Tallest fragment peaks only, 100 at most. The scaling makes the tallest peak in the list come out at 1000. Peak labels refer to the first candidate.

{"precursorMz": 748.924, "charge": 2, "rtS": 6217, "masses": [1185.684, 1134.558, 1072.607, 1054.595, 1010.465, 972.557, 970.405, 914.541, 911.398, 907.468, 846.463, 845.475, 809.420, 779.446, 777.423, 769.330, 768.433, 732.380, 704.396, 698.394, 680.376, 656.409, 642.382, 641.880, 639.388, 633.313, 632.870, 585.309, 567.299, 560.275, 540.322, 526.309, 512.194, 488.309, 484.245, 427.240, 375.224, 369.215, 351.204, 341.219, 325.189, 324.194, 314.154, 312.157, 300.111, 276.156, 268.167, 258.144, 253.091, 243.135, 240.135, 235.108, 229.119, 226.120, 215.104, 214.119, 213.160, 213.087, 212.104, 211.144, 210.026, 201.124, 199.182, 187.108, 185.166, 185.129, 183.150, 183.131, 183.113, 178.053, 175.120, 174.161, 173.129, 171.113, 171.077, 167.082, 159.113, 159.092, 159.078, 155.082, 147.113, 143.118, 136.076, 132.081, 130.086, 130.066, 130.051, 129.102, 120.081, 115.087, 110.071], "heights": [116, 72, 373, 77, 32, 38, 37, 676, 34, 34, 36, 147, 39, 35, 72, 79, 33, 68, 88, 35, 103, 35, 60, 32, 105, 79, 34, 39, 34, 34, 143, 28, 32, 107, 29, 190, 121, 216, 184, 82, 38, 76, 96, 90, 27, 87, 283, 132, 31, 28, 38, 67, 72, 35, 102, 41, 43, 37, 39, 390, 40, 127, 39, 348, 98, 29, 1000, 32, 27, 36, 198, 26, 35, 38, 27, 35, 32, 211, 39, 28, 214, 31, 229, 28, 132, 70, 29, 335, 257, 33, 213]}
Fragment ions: 129.10 is y1-H2O, 130.09 is y1-NH3, 147.11 is y1, 187.11 is a2, 215.10 is b2, 258.14 is y2-H2O, 268.17 is internal PLG, 276.16 is y2, 312.16 is b3, 314.15 is internal PLC, 369.22 is internal PLGT, 375.22 is y3, 427.24 is internal PLCI, 488.31 is y4, 540.32 is internal PLCII, 632.87 is y12-H2O++, 639.39 is internal PLCIIV, 641.88 is y12++, 704.40 is y6, 914.54 is y8, 1054.60 is y10-H2O, 1072.61 is y10, 1185.68 is y11
Sequence: DVPLGTPLCIIVEK (99%)
Modified residues: none | Calculated monoisotopic mass: 1495.8320 Da | Intensity explained: 43% | Bonds covered: 9 of 13

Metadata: The protease here was trypsin. Note that the instrument was Q Exactive.